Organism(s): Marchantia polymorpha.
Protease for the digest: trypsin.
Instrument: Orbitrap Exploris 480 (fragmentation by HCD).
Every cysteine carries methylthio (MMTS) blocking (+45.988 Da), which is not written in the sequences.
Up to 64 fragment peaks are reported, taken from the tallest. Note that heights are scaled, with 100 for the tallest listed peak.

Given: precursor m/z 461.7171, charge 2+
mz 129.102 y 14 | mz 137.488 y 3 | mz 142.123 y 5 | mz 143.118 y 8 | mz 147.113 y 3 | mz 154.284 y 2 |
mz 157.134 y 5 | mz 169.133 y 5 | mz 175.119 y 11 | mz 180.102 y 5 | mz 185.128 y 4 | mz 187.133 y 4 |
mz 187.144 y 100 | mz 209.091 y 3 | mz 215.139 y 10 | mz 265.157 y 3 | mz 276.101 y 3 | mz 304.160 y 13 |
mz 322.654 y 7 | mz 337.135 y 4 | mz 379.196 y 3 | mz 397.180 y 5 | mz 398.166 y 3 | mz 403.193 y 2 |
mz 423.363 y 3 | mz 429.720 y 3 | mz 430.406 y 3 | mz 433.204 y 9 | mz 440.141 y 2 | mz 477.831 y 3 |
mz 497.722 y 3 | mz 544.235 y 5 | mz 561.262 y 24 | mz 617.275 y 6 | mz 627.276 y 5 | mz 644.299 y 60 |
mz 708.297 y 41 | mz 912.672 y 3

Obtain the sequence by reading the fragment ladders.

The precursor appears at m/z 461.7171 with charge 2+; its neutral mass is 921.420 Da.

The y series goes from the C-terminus, and its starting value is water plus a proton (19.018):
y1 175.119: +156.101 = R
y2 304.160: +129.041 = E
y3 433.204: +129.044 = E
y4 561.262: +128.058 = Q
y5 708.297: +147.035 = M(+15.99)
From the end of the y ladder to the whole peptide (MH+): 214.13 = a gap, perhaps L/I + T

These singly charged ions give only part of the sequence: <gap 214.13>M[Oxidation]QEER.

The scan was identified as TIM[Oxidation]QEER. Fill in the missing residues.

214.13: TI, 214.132 by calculation
Total: 921.423 Da calculated, 921.420 Da from the precursor.

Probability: 0.99
Fragment annotation: 175.12 -> y1 | 187.14 -> a2 | 215.14 -> b2 | 276.10 -> M[Oxidation]Q internal | 304.16 -> y2 | 429.72 -> prec-64^2 | 433.20 -> y3 | 544.24 -> y4-17 | 561.26 -> y4 | 644.30 -> y5-64 | 708.30 -> y5